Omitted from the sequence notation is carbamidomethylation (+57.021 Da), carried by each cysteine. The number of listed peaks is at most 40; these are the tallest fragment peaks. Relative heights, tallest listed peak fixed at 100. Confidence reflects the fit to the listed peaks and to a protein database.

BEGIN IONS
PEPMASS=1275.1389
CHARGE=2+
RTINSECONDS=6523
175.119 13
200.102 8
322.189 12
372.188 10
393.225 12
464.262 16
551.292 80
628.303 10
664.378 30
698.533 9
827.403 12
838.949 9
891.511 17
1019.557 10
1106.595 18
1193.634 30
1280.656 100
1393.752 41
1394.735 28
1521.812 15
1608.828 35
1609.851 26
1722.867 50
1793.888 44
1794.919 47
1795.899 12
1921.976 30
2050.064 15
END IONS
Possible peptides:
1. TAQAQQQANSQISSSQNLISAAFR: very high, 99%
Modified residues: none | Molecular formula: C105H173N35O39 | Calculated mass: 2548.2630 Da | Error: +0.1 ppm | Intensity explained: 82% | Protein match: Pyocin protein (PA3866, Q9HXE0) | Taxon: Pseudomonas aeruginosa | Order not fixed by the main ion series: T1-A4, N17-L18
What each peak is: y12 = 1280.656 | y5 = 551.292 | y16 = 1722.867 | y17 = 1793.888 | y13 = 1393.752 | y15 = 1608.828 | y18 = 1921.976 | y6 = 664.378 | y11 = 1193.634 | y10 = 1106.595 | y8 = 891.511 | y4 = 464.262 | y14 = 1521.812 | y19 = 2050.064 | y1 = 175.119 | y2 = 322.189 | b8 = 827.403 | y3 = 393.225 | b4 = 372.188 | b6 = 628.303 | y9 = 1019.557 | internal-AQ = 200.102

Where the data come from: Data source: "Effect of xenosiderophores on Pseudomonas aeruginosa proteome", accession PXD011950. Organism: Pseudomonas aeruginosa PAO1. Sample conditions: strain: PAO1; material: cell lysate; medium: iron-starvation medium. Protease used: trypsin. MS instrument: Q Exactive.